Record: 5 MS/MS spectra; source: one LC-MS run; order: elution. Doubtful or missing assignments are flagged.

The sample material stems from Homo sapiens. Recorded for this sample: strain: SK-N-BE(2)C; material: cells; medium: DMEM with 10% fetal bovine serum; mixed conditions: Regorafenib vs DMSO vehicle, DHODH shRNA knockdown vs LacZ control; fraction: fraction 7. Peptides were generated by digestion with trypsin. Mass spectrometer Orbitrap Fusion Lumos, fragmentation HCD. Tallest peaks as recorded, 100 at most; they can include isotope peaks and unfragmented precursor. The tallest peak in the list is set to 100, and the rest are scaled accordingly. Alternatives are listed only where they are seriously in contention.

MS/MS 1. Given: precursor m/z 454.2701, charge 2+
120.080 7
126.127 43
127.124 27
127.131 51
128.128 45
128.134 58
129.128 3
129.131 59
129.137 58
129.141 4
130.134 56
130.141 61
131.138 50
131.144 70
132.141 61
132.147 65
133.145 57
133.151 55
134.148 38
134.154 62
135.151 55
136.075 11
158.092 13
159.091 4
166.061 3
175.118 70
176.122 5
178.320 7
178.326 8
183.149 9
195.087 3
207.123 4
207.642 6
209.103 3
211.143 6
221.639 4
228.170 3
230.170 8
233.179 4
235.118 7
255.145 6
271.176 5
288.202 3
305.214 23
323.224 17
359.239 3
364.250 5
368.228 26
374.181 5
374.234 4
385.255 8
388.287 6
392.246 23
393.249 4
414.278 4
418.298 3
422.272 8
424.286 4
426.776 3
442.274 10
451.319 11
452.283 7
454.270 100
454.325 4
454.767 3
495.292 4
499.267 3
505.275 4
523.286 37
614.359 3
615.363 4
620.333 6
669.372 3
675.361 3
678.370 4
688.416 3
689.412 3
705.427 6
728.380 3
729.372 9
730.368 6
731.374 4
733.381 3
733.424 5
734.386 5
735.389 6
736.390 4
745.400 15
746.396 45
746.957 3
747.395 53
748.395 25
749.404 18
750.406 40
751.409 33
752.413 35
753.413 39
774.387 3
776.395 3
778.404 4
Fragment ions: -
Peptide candidates: unassigned

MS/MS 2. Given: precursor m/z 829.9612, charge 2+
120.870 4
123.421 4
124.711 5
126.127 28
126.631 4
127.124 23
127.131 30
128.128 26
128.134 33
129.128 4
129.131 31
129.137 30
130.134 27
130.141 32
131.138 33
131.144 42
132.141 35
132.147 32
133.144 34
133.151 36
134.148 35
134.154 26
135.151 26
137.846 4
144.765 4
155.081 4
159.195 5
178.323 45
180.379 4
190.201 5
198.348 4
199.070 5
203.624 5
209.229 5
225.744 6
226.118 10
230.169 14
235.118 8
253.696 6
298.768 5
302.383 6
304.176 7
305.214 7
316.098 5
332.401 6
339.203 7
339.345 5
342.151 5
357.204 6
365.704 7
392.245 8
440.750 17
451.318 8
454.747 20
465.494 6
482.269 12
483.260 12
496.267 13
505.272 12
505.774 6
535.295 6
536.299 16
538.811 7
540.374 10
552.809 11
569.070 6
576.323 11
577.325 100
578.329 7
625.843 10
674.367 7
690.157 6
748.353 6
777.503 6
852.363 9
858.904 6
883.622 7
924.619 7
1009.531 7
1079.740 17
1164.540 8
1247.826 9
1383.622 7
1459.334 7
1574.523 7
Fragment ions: -
Peptide candidates: unknown

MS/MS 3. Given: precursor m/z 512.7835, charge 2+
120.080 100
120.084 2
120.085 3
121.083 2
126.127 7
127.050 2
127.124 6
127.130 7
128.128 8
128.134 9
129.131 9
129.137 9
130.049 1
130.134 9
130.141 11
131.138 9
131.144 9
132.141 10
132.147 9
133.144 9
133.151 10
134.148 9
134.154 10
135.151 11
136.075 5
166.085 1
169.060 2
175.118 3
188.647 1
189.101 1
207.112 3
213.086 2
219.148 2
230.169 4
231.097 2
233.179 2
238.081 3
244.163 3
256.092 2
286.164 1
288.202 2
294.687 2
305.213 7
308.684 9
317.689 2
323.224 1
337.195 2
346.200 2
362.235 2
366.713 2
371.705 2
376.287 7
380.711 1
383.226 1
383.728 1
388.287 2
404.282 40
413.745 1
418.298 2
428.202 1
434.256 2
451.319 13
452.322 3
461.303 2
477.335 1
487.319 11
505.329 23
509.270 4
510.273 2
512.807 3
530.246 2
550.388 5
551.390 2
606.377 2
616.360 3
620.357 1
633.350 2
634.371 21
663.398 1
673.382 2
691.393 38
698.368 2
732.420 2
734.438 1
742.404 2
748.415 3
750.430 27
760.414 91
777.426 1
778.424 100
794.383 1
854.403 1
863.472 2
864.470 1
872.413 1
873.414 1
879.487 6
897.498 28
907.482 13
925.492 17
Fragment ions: -
Peptide candidates: none found

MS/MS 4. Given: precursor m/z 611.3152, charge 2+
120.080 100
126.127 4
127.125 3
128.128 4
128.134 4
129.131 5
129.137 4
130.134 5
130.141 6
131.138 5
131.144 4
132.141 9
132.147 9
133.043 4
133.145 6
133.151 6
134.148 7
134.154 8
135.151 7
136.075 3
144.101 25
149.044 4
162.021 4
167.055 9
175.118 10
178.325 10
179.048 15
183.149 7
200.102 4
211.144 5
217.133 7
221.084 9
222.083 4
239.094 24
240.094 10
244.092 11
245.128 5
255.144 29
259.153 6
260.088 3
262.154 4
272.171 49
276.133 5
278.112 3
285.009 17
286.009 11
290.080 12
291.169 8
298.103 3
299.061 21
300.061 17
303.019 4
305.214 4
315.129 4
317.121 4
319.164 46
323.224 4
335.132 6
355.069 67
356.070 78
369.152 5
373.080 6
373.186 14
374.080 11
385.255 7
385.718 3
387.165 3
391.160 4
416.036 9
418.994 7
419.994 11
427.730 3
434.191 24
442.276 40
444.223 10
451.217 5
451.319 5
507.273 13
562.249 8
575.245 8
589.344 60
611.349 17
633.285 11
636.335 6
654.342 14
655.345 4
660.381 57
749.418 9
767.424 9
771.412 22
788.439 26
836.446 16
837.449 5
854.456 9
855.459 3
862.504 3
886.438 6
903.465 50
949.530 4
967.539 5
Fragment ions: -
Peptide candidates: not identified

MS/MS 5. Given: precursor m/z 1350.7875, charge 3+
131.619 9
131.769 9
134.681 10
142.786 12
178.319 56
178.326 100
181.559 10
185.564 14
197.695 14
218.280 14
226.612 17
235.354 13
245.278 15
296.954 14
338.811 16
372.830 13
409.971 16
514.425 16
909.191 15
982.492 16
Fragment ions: -
Peptide candidates: unidentified